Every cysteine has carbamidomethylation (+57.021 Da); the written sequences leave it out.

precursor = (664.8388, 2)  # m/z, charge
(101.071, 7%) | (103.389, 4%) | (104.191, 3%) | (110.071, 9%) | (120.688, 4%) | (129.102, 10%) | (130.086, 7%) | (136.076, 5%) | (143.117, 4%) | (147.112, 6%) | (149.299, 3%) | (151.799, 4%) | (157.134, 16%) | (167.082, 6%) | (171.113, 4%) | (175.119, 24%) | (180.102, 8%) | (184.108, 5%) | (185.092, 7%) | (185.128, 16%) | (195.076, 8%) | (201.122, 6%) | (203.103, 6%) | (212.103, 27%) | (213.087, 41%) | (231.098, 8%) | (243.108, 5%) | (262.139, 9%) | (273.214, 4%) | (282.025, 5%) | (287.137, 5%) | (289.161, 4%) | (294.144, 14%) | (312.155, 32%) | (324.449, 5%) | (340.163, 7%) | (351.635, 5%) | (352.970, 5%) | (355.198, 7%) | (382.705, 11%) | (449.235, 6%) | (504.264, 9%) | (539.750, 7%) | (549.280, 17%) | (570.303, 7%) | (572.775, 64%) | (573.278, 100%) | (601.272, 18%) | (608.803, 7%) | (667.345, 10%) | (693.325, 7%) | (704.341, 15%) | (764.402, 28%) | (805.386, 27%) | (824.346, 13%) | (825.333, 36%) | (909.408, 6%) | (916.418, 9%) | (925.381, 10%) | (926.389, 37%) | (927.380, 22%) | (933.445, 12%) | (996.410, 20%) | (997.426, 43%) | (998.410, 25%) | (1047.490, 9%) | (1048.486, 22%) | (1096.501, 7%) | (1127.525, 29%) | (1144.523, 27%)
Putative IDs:
1. IAPNQTAELEDK, 0.99
PTMs: none
Error: +0.8 ppm
Intensity explained: 25%
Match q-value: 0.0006
Explained peaks: 572.775 [y10++]; 1127.525 [y10-NH3]; 805.386 [y7]; 157.134 [a2]; 185.128 [b2]; 704.341 [y6]; 933.445 [y8]; 129.102 [y1-H2O]; 262.139 [y2]; 504.264 [y4]; 916.418 [y8-NH3]; 1047.490 [y9]; 101.071 [imm Q]; 340.163 [int PNQ]; 130.086 [y1-NH3]; 147.112 [y1]

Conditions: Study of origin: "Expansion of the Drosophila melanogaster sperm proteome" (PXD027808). The sample comes from Drosophila melanogaster. Experimental condition: strain: w1118; material: sperm from seminal vesicles; time: 7 days old; medium: cornmeal medium. Protease used: trypsin. Instrument for these spectra: Q Exactive.